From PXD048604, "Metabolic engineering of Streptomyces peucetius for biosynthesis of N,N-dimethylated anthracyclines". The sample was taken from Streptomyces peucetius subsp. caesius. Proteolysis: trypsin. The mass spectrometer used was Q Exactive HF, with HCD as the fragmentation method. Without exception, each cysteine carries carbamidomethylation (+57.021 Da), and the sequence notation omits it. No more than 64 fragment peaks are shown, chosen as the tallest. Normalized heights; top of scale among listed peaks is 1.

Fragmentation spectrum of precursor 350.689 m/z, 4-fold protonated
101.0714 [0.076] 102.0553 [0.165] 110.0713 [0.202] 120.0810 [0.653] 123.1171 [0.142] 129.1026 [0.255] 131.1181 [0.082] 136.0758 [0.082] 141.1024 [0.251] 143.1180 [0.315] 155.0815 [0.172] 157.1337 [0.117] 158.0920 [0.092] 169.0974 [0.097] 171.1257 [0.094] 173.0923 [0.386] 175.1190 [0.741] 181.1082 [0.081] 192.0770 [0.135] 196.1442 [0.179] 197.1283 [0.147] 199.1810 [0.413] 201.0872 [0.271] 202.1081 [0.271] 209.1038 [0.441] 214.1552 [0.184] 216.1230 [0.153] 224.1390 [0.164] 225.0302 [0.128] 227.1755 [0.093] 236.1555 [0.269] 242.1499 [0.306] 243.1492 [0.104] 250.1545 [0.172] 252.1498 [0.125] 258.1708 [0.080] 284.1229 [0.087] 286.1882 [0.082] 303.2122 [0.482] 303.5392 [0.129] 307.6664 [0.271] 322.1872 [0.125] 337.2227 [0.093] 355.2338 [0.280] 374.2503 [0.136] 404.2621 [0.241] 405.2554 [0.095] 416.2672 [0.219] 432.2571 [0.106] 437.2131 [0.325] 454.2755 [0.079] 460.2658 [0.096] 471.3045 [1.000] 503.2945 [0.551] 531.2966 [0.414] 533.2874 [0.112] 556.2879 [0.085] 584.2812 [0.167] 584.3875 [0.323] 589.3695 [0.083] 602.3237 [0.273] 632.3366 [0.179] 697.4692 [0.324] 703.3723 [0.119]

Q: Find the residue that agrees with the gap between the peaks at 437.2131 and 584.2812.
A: Gap: 147.0681 | Match: phenylalanine (F) | Residue mass: 147.0684

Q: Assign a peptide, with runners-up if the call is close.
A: AHLDFLAEAEKR
Probability correct: 0.99

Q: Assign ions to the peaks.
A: 102.0553 immonium E | 110.0713 immonium H | 120.0810 immonium F | 158.0920 y1-NH3 | 175.1190 y1 | 181.1082 a2 | 209.1038 b2 | 243.1492 y4-H2O²⁺ | 252.1498 y4²⁺ | 286.1882 y2-NH3 | 303.2122 y2 | 307.6664 y5-H2O²⁺ | 322.1872 b3 | 432.2571 y3 | 437.2131 b4 | 503.2945 y4 | 556.2879 a5 | 584.2812 b5 | 632.3366 y5 | 703.3723 y6

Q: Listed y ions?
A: y1, y2, y3, y4, y5 and y6.